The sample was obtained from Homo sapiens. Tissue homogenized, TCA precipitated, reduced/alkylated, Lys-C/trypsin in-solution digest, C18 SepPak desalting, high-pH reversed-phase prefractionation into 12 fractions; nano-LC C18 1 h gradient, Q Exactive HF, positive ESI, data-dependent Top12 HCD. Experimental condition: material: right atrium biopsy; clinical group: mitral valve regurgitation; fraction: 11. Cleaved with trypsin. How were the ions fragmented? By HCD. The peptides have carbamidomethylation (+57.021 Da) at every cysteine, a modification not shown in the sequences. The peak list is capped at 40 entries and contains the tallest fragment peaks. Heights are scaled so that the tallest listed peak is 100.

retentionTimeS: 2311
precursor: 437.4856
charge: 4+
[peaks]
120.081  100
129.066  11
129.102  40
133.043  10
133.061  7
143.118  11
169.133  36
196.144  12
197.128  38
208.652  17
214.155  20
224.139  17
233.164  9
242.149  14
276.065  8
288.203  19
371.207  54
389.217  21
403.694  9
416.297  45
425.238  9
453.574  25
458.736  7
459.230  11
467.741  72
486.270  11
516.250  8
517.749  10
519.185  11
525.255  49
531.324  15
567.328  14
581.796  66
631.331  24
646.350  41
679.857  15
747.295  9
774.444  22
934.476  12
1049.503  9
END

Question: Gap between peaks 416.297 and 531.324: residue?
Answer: The gap comes to 115.027. The residue that fits is aspartate (D), residue mass 115.027.

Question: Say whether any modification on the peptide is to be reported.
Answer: No reportable modification.

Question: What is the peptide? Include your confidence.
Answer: QIFPVLDCKDDLRK
Chance of being right: 0.99

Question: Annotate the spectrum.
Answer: y3 416.30, y3²⁺ 208.65, y4 531.32, y5 646.35, y6 774.44, y7 934.48, y7²⁺ 467.74, y8 1049.50, y8²⁺ 525.26, y9²⁺ 581.80, y10²⁺ 631.33, y11²⁺ 679.86, y11³⁺ 453.57, b2 242.15, b3 389.22, b4 486.27, y1-H2O 129.10, y7-H2O²⁺ 458.74, y7-NH3²⁺ 459.23, y8-H2O²⁺ 516.25, b2-H2O 224.14, b3-H2O 371.21, b5-H2O 567.33, a2 214.16, int PV-CO 169.13, int PV 197.13, int DC 276.07, int PVLD 425.24, int DCKD 519.19, immonium F 120.08, immonium C(cam) 133.04

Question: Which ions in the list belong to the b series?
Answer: b2, b3 and b4.